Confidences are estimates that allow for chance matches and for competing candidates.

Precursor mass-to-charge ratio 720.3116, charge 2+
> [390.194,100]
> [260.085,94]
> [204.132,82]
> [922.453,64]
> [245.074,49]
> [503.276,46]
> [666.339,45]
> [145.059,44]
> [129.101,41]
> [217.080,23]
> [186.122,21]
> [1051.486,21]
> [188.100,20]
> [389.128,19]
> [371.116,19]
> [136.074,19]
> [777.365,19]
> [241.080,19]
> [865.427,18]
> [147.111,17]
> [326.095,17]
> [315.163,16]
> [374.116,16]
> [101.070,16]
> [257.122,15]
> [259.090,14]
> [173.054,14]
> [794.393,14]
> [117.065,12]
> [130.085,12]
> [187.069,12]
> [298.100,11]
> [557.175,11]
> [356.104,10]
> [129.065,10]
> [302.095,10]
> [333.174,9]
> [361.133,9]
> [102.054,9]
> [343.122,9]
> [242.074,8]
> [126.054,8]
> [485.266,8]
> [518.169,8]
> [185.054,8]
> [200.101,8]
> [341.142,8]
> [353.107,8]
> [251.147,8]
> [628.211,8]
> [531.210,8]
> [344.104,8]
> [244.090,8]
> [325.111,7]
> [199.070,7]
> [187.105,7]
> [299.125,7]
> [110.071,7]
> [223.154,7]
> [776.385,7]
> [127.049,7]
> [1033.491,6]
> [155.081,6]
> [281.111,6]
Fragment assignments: 147.111 is y1 +K | 204.132 is y2 +G | 333.174 is y3 +E | 390.194 is y4 +G | 503.276 is y5 +L | 666.339 is y6 +Y | 794.393 is y7 +Q | 865.427 is y8 +A | 922.453 is y9 +G | 1051.486 is y10 +E | 145.059 is b2 +SG | 260.085 is b3 +D | 389.128 is b4 +E | 518.169 is b5 +E | 129.101 is y1-H2O | 130.085 is y1-NH3 | 186.122 is y2-H2O | 187.105 is y2-NH3 | 315.163 is y3-H2O | 485.266 is y5-H2O | 776.385 is y7-H2O | 777.365 is y7-NH3 | 1033.491 is y10-H2O | 127.049 is b2-H2O | 242.074 is b3-H2O | 371.116 is b4-H2O | 557.175 is b6-H2O | 628.211 is b7-H2O | 117.065 is a2 | 361.133 is a4 | 129.065 is internal GA | 173.054 is internal GD | 187.069 is internal EG | 200.101 is internal AQ | 217.080 is internal DE-CO | 241.080 is internal EE-H2O | 244.090 is internal GEG | 245.074 is internal DE | 257.122 is internal GAQ | 259.090 is internal EE | 302.095 is internal GDE | 356.104 is internal DEE-H2O | 374.116 is internal DEE | 101.070 is imm(Q) | 102.054 is imm(E) | 136.074 is imm(Y)
Sequence: SGDEEGAQYLGEGK
Chance of being right: 90%
Modified residues: none | Theoretical neutral mass: 1438.6212 Da | Mass error: -8.7 ppm | Intensity explained: 87% | Cleavages seen: 12 of 13 | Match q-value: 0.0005

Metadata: The enzyme used for digestion was trypsin. Acquisition: HCD on Q Exactive.